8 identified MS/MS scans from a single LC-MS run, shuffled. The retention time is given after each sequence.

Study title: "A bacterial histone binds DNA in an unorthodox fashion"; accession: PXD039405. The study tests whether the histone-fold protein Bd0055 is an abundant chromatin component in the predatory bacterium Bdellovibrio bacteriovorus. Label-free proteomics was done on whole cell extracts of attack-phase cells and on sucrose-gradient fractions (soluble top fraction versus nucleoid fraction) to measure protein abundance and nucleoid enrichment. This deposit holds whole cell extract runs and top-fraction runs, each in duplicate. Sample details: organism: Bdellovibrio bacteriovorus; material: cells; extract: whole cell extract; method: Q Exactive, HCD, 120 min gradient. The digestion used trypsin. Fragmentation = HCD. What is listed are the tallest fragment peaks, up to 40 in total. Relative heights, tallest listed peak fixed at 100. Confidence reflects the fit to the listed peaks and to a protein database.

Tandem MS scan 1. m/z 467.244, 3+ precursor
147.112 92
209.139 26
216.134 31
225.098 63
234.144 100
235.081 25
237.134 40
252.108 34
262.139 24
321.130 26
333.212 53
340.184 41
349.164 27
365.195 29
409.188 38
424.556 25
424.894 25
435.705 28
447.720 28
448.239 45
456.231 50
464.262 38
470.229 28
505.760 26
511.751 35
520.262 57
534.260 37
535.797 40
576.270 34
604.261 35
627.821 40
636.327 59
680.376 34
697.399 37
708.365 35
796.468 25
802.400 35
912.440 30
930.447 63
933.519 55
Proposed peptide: GASNHHVNLHVSK
Chance of being right: 0.99
Other contenders: none
Peaks accounted for: [(147.112, "y1"), (234.144, "y2"), (333.212, "y3"), (697.399, "y6"), (796.468, "y7"), (933.519, "y8"), (535.797, "y9++"), (636.327, "y11++"), (424.556, "y11+++"), (448.239, "y12+++"), (604.261, "b6"), (409.188, "b8++"), (930.447, "b9"), (534.260, "b10++"), (216.134, "y2-H2O"), (680.376, "y6-NH3"), (627.821, "y11-NH3++"), (225.098, "b5-H2O++"), (912.440, "b9-H2O"), (209.139, "HV-CO internal"), (237.134, "HV internal"), (252.108, "NH internal"), (365.195, "NLH internal"), (464.262, "HVNL internal"), (424.894, "y11+++ isotope")]
Elution time: 33.7 minutes

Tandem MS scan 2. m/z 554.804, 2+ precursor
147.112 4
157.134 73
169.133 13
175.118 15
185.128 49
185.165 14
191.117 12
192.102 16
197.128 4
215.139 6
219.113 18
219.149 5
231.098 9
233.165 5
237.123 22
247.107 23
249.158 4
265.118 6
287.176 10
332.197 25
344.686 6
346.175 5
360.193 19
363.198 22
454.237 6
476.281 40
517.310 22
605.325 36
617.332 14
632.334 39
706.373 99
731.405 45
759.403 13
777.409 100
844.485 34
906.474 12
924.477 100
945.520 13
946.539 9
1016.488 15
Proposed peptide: ALFATEITSR
Chance of being right: 0.99
Other contenders: none
Peaks accounted for: [(175.118, "y1"), (363.198, "y3"), (476.281, "y4"), (605.325, "y5"), (706.373, "y6"), (777.409, "y7"), (924.477, "y8"), (185.128, "b2"), (332.197, "b3"), (346.175, "y3-NH3"), (344.686, "y6-H2O++"), (759.403, "y7-H2O"), (906.474, "y8-H2O"), (157.134, "a2"), (191.117, "FA-CO internal"), (197.128, "IT-H2O internal"), (215.139, "IT internal"), (219.113, "FA internal"), (231.098, "TE internal")]
Elution time: 91.4 minutes

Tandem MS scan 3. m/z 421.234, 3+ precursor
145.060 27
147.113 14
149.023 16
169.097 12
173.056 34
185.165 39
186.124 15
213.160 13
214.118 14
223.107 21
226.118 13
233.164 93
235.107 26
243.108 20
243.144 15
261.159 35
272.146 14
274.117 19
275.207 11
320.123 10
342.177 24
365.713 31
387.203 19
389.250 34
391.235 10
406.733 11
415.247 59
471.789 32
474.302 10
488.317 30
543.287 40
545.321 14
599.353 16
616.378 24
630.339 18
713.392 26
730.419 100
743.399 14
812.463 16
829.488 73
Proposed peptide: GDFIVNQVNKK
Chance of being right: 0.99
Other contenders: none
Peaks accounted for: [(147.113, "y1"), (275.207, "y2"), (389.250, "y3"), (488.317, "y4"), (616.378, "y5"), (730.419, "y6"), (365.713, "y6++"), (829.488, "y7"), (415.247, "y7++"), (471.789, "y8++"), (545.321, "y9++"), (173.056, "b2"), (320.123, "b3"), (599.353, "y5-NH3"), (713.392, "y6-NH3"), (812.463, "y7-NH3"), (406.733, "y7-NH3++"), (145.060, "a2"), (185.165, "IV-CO internal"), (186.124, "VN-CO internal"), (213.160, "IV internal"), (214.118, "VN internal"), (233.164, "FI-CO internal"), (243.108, "NQ internal"), (243.144, "NK internal"), (261.159, "FI internal"), (342.177, "VNQ internal")]
Elution time: 56.4 minutes

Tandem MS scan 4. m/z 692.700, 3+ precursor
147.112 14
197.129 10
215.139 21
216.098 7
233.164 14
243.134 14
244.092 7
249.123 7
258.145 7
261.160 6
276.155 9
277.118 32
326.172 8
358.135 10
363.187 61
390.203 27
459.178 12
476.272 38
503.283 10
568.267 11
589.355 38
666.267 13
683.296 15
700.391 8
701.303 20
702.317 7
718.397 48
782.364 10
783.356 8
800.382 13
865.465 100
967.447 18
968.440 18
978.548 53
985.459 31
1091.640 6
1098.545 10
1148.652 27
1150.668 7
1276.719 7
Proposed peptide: ELTNQDVQGLLFEILSEK
Chance of being right: 0.99
Other contenders: none
Peaks accounted for: [(147.112, "y1"), (276.155, "y2"), (363.187, "y3"), (476.272, "y4"), (589.355, "y5"), (718.397, "y6"), (865.465, "y7"), (978.548, "y8"), (1091.640, "y9"), (1148.652, "y10"), (1276.719, "y11"), (243.134, "b2"), (701.303, "b6"), (800.382, "b7"), (985.459, "b9"), (1098.545, "b10"), (258.145, "y2-H2O"), (700.391, "y6-H2O"), (326.172, "b3-H2O"), (568.267, "b5-H2O"), (683.296, "b6-H2O"), (782.364, "b7-H2O"), (783.356, "b7-NH3"), (967.447, "b9-H2O"), (968.440, "b9-NH3"), (215.139, "a2"), (216.098, "TN internal"), (233.164, "LF-CO internal"), (244.092, "QD internal"), (249.123, "FE-CO internal"), (261.160, "LF internal"), (277.118, "FE internal"), (358.135, "NQD internal"), (390.203, "LFE internal"), (503.283, "LLFE internal")]
Elution time: 142.9 minutes

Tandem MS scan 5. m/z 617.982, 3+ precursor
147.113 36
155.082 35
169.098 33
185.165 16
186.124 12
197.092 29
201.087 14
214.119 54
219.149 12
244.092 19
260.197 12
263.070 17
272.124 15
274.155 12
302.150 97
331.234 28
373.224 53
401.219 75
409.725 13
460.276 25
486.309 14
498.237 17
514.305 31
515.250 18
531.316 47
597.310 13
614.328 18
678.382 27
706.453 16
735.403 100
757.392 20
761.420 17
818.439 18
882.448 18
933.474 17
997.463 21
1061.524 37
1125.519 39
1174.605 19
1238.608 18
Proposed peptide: VNPGFVLGADM[Oxidation]GFAEAIK
Chance of being right: 0.99
Other contenders: none
Peaks accounted for: [(147.113, "y1"), (260.197, "y2"), (331.234, "y3"), (460.276, "y4"), (531.316, "y5"), (678.382, "y6"), (735.403, "y7"), (997.463, "y9"), (1125.519, "y11"), (1238.608, "y12"), (214.119, "b2"), (614.328, "b6"), (818.439, "y8-CH4SO"), (1061.524, "y11-CH4SO"), (1174.605, "y12-CH4SO"), (197.092, "b2-NH3"), (498.237, "b5-NH3"), (186.124, "a2"), (155.082, "PG internal"), (201.087, "AE internal"), (244.092, "GAD internal"), (263.070, "DM[Oxidation] internal"), (272.124, "AEA internal"), (302.150, "PGF internal"), (401.219, "PGFV internal"), (514.305, "PGFVL internal")]
Elution time: 125.0 minutes

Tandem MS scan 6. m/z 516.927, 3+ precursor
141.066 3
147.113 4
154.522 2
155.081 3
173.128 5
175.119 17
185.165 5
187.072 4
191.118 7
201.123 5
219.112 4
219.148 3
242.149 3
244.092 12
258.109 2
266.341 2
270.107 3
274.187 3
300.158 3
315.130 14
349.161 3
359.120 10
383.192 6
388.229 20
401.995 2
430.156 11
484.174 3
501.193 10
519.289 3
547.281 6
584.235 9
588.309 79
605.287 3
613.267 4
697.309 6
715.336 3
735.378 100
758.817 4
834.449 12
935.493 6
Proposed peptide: ADQDAITVFAENVR
Chance of being right: 0.99
Other contenders: none
Peaks accounted for: [(175.119, "y1"), (274.187, "y2"), (388.229, "y3"), (588.309, "y5"), (735.378, "y6"), (834.449, "y7"), (935.493, "y8"), (187.072, "b2"), (315.130, "b3"), (430.156, "b4"), (501.193, "b5"), (697.309, "b7-H2O"), (173.128, "TV-CO internal"), (191.118, "FA-CO internal"), (201.123, "TV internal"), (219.112, "FA internal"), (244.092, "DQ internal"), (300.158, "DAI internal"), (359.120, "DQD internal")]
Elution time: 118.7 minutes

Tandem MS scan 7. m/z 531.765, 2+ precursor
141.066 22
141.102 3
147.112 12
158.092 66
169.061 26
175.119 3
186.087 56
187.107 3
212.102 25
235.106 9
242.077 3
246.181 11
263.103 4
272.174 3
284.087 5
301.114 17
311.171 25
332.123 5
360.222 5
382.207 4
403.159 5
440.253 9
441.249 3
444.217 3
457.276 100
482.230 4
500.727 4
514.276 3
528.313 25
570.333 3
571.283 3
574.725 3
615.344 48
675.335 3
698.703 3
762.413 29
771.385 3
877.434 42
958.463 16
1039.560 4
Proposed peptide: NADFSAPNVK
Chance of being right: 0.99
Other contenders: none
Peaks accounted for: [(147.112, "y1"), (246.181, "y2"), (360.222, "y3"), (457.276, "y4"), (528.313, "y5"), (615.344, "y6"), (762.413, "y7"), (877.434, "y8"), (186.087, "b2"), (301.114, "b3"), (440.253, "y4-NH3"), (169.061, "b2-NH3"), (284.087, "b3-NH3"), (158.092, "a2"), (212.102, "PN internal"), (235.106, "FS internal"), (263.103, "DF internal"), (311.171, "PNV internal"), (382.207, "APNV internal")]
Elution time: 61.0 minutes

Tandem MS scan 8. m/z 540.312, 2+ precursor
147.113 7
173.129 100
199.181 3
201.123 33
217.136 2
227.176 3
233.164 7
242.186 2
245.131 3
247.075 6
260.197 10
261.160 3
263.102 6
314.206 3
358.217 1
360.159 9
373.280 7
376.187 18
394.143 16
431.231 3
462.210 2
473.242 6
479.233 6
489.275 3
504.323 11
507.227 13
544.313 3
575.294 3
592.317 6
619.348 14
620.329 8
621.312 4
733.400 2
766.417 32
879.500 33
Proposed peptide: SLLFDMLLK
Chance of being right: 0.99
Other contenders: none
Peaks accounted for: [(147.113, "y1"), (260.197, "y2"), (373.280, "y3"), (504.323, "y4"), (619.348, "y5"), (766.417, "y6"), (879.500, "y7"), (201.123, "b2"), (314.206, "b3"), (242.186, "y2-H2O"), (173.129, "a2"), (199.181, "LL-CO internal"), (217.136, "ML-CO internal"), (227.176, "LL internal"), (233.164, "LF-CO internal"), (245.131, "ML internal"), (247.075, "DM internal"), (261.160, "LF internal"), (263.102, "FD internal"), (358.217, "MLL internal"), (360.159, "DML internal"), (376.187, "LFD internal"), (394.143, "FDM internal"), (473.242, "DMLL internal"), (507.227, "LFDM internal")]
Elution time: 135.1 minutes